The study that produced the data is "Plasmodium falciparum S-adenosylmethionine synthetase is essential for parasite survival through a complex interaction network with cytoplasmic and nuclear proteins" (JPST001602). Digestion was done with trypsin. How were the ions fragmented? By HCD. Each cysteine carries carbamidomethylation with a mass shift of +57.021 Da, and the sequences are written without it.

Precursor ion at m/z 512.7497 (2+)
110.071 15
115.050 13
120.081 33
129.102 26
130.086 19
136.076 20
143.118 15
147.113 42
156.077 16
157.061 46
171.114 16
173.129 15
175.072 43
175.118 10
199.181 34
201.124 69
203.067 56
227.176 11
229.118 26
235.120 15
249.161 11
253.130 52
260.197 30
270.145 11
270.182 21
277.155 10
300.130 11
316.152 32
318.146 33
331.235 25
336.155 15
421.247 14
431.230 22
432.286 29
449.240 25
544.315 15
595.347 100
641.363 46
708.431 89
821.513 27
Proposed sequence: DLLNNAMPH (0.40); alternatively something unlisted (0.60)
Identified fragments:
  201.124 a2
  253.130 y2
  229.118 b2
  156.077 y1
  235.120 y2-H2O
  110.071 Imm-H